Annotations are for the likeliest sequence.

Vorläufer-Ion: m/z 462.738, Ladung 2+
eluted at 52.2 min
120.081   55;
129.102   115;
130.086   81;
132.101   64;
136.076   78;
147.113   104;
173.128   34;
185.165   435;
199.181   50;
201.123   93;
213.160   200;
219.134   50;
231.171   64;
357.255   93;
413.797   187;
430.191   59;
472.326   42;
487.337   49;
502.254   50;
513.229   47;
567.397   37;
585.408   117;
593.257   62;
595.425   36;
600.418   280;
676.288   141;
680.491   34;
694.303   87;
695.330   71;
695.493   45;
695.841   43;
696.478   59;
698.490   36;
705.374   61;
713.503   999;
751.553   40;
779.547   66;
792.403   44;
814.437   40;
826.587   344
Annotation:
y_2	231.171
b_4	430.191
b_5	593.257
b_6	694.303
y_2-H2O	213.160
y_7-NH3	792.403
b_6-H2O	676.288
Y immonium	136.076
Best candidate: DKGEYTLV (prob. 0.60)
Measured neutral mass: 923.461 Da

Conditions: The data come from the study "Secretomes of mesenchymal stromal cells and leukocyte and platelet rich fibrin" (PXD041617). Origin (species): Homo sapiens. The study compares the secreted proteome of human bone marrow mesenchymal stromal cells with that of leukocyte- and platelet-rich fibrin, an established growth-factor therapy, in the context of wound healing and regeneration. Conditioned media from three donors per group were analysed by label-free quantitative proteomics, with an additional pooled sample per group. Experimental condition: material: L-PRF conditioned medium; extract: conditioned medium, 3 kDa ultrafiltration. Cleavage enzyme: trypsin. Mass spectrometer LTQ Orbitrap Elite, fragmentation HCD.